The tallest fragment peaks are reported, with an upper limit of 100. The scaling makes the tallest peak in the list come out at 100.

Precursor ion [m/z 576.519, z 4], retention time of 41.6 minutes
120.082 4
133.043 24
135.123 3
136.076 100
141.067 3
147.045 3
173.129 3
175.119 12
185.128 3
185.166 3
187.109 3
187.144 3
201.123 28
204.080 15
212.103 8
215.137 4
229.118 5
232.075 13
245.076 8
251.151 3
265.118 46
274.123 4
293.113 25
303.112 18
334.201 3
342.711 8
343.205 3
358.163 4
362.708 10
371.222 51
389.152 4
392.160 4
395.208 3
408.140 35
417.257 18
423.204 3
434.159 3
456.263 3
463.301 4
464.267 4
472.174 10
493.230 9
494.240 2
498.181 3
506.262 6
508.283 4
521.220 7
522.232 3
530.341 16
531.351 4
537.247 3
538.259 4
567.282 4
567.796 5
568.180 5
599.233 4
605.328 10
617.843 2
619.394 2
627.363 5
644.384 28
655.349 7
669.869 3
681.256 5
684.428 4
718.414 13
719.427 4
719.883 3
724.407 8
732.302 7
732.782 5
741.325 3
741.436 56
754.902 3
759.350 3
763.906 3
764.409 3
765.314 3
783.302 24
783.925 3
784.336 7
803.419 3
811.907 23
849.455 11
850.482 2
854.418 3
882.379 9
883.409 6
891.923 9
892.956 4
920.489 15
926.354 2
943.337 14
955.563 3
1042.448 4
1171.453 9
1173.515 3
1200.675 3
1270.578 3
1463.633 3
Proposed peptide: YEDIC[Carbamidomethyl]PSTHNMDVPNIK[GG]R
Confidence: high, 99%
Molecular formula: C96H151N29O33S2
Calculated monoisotopic mass: 2302.0471 Da
Share of listed intensity explained: 61%
Backbone bonds with an ion: 9 of 17
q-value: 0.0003
Order not fixed by the main ion series: Y1-E2, P6-V13
Fragment ions:
* 133.043 = C(cam) immonium
* 136.076 = Y immonium
* 175.119 = y1
* 201.123 = internal-DI-CO
* 212.103 = internal-PN
* 229.118 = internal-DI
* 245.076 = internal-ED
* 265.118 = a2
* 274.123 = internal-IC[Carbamidomethyl]
* 293.113 = b2
* 358.163 = internal-EDI
* 362.708 = y5-NH3^2
* 371.222 = y5^2
* 389.152 = internal-DIC[Carbamidomethyl]
* 408.140 = b3
* 417.257 = y2
* 423.204 = internal-PSTH
* 493.230 = a4
* 494.240 = a4 isotope
* 498.181 = internal-HNMD
* 521.220 = b4
* 522.232 = b4 isotope
* 530.341 = y3
* 531.351 = y3 isotope
* 537.247 = internal-PSTHN
* 627.363 = y4-NH3
* 644.384 = y4
* 681.256 = b5
* 724.407 = y5-NH3
* 741.436 = y5
* 811.907 = y13^2
* 883.409 = y14-NH3^2
* 891.923 = y14^2

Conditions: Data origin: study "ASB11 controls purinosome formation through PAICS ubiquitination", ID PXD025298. Sampled organism(s): Homo sapiens. Sample details: material: kidney cells; treatment: proteasome inhibitor MG132; dose: 1 mM; time: 16 hours; medium: SILAC DMEM with 10% dialyzed fetal bovine serum; extract: K-ε-GG ubiquitin remnant peptide enrichment; method: SILAC (heavy Arg10/Lys6 vs light), Orbitrap Elite; silac mix: ASB11 overexpression (heavy) vs empty vector (light). The sample was digested using trypsin. The data were collected using HCD fragmentation.